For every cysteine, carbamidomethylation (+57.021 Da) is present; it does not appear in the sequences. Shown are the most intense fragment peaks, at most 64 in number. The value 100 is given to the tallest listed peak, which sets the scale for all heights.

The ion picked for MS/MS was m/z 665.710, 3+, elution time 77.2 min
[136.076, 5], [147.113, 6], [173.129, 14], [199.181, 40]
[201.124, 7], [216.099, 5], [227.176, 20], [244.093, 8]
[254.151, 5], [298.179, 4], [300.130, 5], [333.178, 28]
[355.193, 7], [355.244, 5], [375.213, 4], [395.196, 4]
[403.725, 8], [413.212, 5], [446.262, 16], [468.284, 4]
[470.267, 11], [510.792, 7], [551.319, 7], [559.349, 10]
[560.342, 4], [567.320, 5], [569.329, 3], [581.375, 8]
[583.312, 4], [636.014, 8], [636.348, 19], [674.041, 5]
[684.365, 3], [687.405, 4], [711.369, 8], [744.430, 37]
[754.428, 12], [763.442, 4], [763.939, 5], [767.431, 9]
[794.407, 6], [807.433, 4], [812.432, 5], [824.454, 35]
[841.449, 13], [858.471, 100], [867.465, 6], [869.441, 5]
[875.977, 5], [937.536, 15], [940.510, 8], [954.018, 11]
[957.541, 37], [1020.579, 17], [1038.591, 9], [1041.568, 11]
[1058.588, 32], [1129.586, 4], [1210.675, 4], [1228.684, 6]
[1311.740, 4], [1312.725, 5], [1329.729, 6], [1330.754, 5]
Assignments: 147.113 (y1), 333.178 (y3), 446.262 (y4), 559.349 (y5), 687.405 (y6), 744.430 (y7), 858.471 (y8), 957.541 (y9), 1058.588 (y10), 1228.684 (y12), 1329.729 (y13), 763.442 (y15²⁺), 227.176 (b2), 470.267 (b4), 567.320 (b5), 767.431 (b7), 824.454 (b8), 937.536 (b9), 1038.591 (b10), 841.449 (y8-NH3), 940.510 (y9-NH3), 1041.568 (y10-NH3), 1210.675 (y12-H2O), 1311.740 (y13-H2O), 1312.725 (y13-NH3), 754.428 (y15-H2O²⁺), 812.432 (y16-NH3²⁺), 875.977 (y17-H2O²⁺), 807.433 (b8-NH3), 1020.579 (b10-H2O), 199.181 (a2), 173.129 (VT-CO internal), 201.124 (VT internal), 216.099 (QD-CO internal), 244.093 (QD internal), 298.179 (PVT internal), 300.130 (NGQ internal), 468.284 (PVTGL internal), 569.329 (PVTGLT internal), 763.939 (y15²⁺ iso1)
Peptide: LIQDPVTGLTVNGQIIGEK (very high, 99%)
Calculated mass: 1994.1048 Da
Measured neutral mass: 1994.108 Da

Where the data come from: Proteins were cut into peptides with trypsin. Instrument and fragmentation method: Orbitrap Fusion Lumos, HCD.